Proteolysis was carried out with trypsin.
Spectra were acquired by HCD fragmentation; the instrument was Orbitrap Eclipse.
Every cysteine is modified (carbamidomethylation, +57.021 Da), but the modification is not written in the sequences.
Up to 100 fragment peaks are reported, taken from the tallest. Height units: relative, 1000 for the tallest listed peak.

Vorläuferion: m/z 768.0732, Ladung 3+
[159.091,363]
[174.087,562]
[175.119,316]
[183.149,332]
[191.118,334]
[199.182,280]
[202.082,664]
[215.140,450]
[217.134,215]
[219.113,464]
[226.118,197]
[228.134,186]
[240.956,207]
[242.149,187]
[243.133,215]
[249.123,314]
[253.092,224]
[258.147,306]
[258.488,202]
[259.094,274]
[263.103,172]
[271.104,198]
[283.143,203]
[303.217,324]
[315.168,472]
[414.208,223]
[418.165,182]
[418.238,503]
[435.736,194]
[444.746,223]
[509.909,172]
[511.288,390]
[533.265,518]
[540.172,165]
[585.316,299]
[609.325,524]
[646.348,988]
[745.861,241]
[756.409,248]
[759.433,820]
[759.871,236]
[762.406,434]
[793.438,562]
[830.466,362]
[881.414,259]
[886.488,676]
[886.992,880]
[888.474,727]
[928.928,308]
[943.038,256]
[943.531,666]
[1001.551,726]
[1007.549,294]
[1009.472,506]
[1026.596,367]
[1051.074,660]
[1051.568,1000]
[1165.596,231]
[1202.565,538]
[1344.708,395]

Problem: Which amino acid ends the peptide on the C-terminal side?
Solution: K, that is, lysine.

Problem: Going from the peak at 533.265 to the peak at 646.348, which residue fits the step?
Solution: It works out to 113.083, which fits leucine or isoleucine (L/I) (residue mass 113.084).

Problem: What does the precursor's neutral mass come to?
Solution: Take the m/z, subtract 1.00728, multiply what remains by 3, and you get 2301.198 Da.

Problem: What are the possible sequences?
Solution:
* NSSELSVLKDEVLEILDDRK | 99%

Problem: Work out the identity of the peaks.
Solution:
* 303.22 = y(2)
* 418.24 = y(3)
* 533.27 = y(4)
* 646.35 = y(5)
* 759.43 = y(6)
* 888.47 = y(7)
* 444.75 = y(7)++
* 1001.55 = y(8)
* 1344.71 = y(11)
* 793.44 = y(13)++
* 886.49 = y(15)++
* 943.04 = y(16)++
* 1007.55 = y(17)++
* 1051.07 = y(18)++
* 202.08 = b(2)
* 315.17 = y(5)-NH3++
* 435.74 = y(7)-H2O++
* 271.10 = b(3)-H2O
* 174.09 = a(2)
* 762.41 = p-NH3+++
* 215.14 = internal EL-CO
* 243.13 = internal EL
* 886.99 = y(15)++ 13C
* 1051.57 = y(18)++ 13C